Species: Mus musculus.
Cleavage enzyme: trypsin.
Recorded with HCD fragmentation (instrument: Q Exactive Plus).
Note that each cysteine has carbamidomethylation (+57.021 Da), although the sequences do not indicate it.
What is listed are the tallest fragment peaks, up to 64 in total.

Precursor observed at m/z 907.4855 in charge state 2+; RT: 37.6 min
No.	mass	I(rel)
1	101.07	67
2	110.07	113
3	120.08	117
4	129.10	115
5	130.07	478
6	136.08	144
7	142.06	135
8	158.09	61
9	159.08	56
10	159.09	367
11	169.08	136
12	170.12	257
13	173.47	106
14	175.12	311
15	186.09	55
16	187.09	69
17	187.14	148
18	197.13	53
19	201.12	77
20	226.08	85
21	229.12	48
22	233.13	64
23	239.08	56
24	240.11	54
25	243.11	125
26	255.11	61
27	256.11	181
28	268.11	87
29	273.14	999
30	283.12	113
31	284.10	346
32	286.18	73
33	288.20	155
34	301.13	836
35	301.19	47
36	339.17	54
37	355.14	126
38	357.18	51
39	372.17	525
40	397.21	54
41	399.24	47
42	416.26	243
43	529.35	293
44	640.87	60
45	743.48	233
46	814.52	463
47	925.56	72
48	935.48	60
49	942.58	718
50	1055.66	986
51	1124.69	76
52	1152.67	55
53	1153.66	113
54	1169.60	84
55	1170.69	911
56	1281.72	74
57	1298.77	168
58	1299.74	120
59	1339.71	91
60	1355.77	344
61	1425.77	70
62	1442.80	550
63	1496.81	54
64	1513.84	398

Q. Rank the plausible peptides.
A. NWASGQDLQAK[hydroxyisobutyryl]LQLR (probable)

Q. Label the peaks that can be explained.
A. immonium Q (101.07), y1-NH3 (158.09), int AS (159.08), immonium W (159.09), y1 (175.12), int GQ (186.09), int DL-CO (201.12), int DL (229.12), a2 (273.14), b2-H2O (283.12), b2-NH3 (284.10), int AK[hydroxyisobutyryl] (286.18), y2 (288.20), b2 (301.13), b3-NH3 (355.14), int QDL (357.18), b3 (372.17), y3-NH3 (399.24), y3 (416.26), y4 (529.35), y10-H2O(2+) (640.87), y5 (743.48), y6 (814.52), y7 (942.58), y8 (1055.66), y9-H2O (1152.67), y9-NH3 (1153.66), y9 (1170.69), y10-NH3 (1281.72), y11 (1355.77), y12-NH3 (1425.77), y12 (1442.80), y13-NH3 (1496.81), y13 (1513.84)

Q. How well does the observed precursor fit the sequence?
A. Theoretical m/z 907.4814; mass error +4.5 ppm.

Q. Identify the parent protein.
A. NADH dehydrogenase [ubiquinone] 1 alpha subcomplex subunit 7 (Ndufa7, Q9Z1P6), residues 13 to 27.

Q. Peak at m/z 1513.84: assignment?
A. m/z 1513.84, ion y13, the last 13 residues (ASGQDLQAKLQLR), charge 1+.